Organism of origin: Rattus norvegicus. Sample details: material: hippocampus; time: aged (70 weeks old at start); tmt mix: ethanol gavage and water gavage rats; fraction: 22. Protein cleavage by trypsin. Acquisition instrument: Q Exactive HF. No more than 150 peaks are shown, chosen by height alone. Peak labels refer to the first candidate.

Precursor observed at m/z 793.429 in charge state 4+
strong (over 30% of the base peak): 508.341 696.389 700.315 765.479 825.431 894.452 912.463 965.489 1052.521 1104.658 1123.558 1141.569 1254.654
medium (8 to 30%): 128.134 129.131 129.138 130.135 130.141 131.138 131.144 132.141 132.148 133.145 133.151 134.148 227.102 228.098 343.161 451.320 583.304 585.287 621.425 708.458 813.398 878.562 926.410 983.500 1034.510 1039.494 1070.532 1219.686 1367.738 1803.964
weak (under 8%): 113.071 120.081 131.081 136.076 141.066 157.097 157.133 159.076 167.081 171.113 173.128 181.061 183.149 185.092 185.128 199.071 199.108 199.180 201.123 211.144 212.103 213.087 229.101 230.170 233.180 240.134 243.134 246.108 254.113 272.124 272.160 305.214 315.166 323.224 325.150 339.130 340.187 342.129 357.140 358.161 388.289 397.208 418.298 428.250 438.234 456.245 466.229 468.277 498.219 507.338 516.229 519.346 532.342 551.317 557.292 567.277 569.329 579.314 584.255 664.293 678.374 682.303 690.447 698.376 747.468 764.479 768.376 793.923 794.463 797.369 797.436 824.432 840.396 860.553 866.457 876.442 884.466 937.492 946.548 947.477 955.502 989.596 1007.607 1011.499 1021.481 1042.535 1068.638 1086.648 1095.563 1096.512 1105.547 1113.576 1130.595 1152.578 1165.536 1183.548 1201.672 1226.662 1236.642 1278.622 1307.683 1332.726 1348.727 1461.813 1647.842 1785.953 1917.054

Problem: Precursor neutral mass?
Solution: 3169.687 Da, obtained as 4 × (m/z − 1.00728).

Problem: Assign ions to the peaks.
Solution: 451.320 -> y1+ +K(+304.21), 508.341 -> y2+ +G, 621.425 -> y3+ +L, 708.458 -> y4+ +S, 765.479 -> y5+ +G, 878.562 -> y6+ +L, 1007.607 -> y7+ +E, 1104.658 -> y8+ +P, 1219.686 -> y9+ +D, 1348.727 -> y10+ +E, 1461.813 -> y11+ +L, 1803.964 -> y15+, 1917.054 -> y16+ +L, 468.277 -> b1+ +(+304.21)-Y, 583.304 -> b2+ +D, 696.389 -> b3+ +L, 825.431 -> b4+ +E, 912.463 -> b5+ +S, 983.500 -> b6+ +A, 1070.532 -> b7+ +S, 1141.569 -> b8+ +A, 1254.654 -> b9+ +I, 1367.738 -> b10+ +L, 690.447 -> y4-H2O+, 747.468 -> y5-H2O+, 860.553 -> y6-H2O+, 989.596 -> y7-H2O+, 1086.648 -> y8-H2O+, 1201.672 -> y9-H2O+, 1785.953 -> y15-H2O+, 678.374 -> b3-H2O+, 894.452 -> b5-H2O+, 965.489 -> b6-H2O+, 1052.521 -> b7-H2O+, 1123.558 -> b8-H2O+, 1236.642 -> b9-H2O+, 797.436 -> a4+, 884.466 -> a5+, 955.502 -> a6+, 1042.535 -> a7+, 1113.576 -> a8+, 1226.662 -> a9+, 131.081 -> internal SA-CO, 141.066 -> internal SA-H2O, 157.097 -> internal PS-CO, 157.133 -> internal AI-CO, 159.076 -> internal SA, 167.081 -> internal PS-H2O, 171.113 -> internal LG, 173.128 -> internal SL-CO, 183.149 -> internal LP-CO, 185.092 -> internal PS, 185.128 -> internal AI, 199.108 -> internal PE-CO, 201.123 -> internal SL, 211.144 -> internal LP, 213.087 -> internal DP, 227.102 -> internal PE, 228.098 -> internal SAS-H2O, 243.134 -> internal LE, 246.108 -> internal SAS, 254.113 -> internal PSS-H2O, 272.124 -> internal PSS, 272.160 -> internal SAI, 315.166 -> internal GSLG, 340.187 -> internal PEL, 342.129 -> internal EDP, 343.161 -> internal PSSA, 358.161 -> internal DLE, 397.208 -> internal PELG, 456.245 -> internal PSSAL, 585.287 -> internal PSSALE, 136.076 -> immonium Y, 305.214 -> tag ion, 128.134 -> reporter, 129.131 -> reporter, 129.138 -> reporter, 130.135 -> reporter, 130.141 -> reporter, 131.138 -> reporter, 131.144 -> reporter, 132.141 -> reporter, 132.148 -> reporter, 133.145 -> reporter, 133.151 -> reporter, 134.148 -> reporter, 229.101 -> internal SAS-H2O iso1

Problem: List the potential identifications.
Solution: {"(+304.21)-YDLESASAILPSSALEDPELGSLGK(+304.21)": "99%"}

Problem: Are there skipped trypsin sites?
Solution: No site was missed.

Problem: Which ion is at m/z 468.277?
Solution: m/z 468.277 is due to b1+, that is, the first residue (Y), charge 1+.

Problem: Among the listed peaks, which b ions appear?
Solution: b1, b2, b3, b4, b5, b6, b7, b8, b9 and b10.

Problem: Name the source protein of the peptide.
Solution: Rab11 family-interacting protein 5 (Rab11fip5, A0A0G2K1W1), residues 203 to 227.